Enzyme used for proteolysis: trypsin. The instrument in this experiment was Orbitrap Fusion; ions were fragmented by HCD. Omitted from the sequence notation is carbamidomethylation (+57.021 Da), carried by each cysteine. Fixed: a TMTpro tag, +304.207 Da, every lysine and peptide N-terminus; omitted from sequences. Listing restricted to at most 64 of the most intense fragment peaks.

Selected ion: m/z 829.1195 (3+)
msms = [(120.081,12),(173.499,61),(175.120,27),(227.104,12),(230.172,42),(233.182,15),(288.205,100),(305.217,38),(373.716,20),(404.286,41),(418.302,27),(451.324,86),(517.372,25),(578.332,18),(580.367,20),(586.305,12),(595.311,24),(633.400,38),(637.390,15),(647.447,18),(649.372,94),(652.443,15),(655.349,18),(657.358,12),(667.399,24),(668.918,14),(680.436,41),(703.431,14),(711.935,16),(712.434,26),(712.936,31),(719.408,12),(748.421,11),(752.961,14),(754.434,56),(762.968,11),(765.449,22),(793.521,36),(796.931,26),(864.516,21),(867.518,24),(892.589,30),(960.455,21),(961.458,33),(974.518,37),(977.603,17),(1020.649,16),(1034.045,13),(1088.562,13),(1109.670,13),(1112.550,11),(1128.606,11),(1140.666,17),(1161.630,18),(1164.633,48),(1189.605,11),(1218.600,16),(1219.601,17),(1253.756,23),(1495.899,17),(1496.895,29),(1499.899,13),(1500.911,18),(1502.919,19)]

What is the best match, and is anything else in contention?
1) LCAPPMNTQTSLLSSEK - 0.90

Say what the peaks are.
- 649.372: b3
- 451.324: y1
- 754.434: y4
- 305.217: cleaved tag
- 974.518: b6
- 418.302: b1
- 867.518: y5
- 667.399: y3
- 580.367: y2
- 578.332: b2
- 1088.562: b7
- 1189.605: b8

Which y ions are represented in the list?
y1, y2, y3, y4 and y5.

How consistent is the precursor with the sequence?
The mass error is +6.2 ppm, as the calculated m/z is 829.1144.